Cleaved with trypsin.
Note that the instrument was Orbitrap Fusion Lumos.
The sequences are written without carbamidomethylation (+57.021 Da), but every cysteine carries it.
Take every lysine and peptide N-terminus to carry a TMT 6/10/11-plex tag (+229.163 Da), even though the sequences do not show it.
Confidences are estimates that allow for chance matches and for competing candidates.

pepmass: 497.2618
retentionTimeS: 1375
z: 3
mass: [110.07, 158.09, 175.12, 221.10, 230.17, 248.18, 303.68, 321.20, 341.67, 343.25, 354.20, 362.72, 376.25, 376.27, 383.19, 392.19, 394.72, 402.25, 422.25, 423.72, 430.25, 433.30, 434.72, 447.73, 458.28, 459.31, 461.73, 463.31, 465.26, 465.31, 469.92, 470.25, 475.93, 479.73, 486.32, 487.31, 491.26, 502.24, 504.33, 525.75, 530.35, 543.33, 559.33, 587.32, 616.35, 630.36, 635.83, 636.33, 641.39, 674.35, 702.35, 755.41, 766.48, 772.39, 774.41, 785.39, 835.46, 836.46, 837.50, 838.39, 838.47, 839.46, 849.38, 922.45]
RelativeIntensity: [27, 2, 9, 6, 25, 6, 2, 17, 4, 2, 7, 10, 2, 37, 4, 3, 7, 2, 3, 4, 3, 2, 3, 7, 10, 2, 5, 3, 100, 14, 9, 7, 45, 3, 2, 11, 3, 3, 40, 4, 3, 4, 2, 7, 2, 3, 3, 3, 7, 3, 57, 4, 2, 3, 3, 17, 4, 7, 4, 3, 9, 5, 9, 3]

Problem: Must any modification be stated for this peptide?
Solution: Yes: oxidation on M5.

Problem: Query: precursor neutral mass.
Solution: 1488.764 Da, from (m/z − 1.00728) × 3.

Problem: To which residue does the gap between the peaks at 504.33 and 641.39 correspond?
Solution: gap=137.06; residue=histidine (H); residue mass=137.06

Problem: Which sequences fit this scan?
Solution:
  LDEDM[+15.9949]HQK | 0.99

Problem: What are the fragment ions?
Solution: 110.07: immonium H, 230.17: intact tag, 321.20: y3^2, 343.25: b1, 362.72: y4-CH4SO^2, 376.27: y1, 394.72: y4^2, 458.28: b2, 475.93: parent-CH4SO^3, 486.32: y2-H2O, 487.31: y2-NH3, 491.26: parent-H2O^3, 504.33: y2, 559.33: a3, 587.32: b3, 641.39: y3, 702.35: b4, 785.39: b5-CH4SO, 839.46: y5-CH4SO, 849.38: b5, 922.45: b6-CH4SO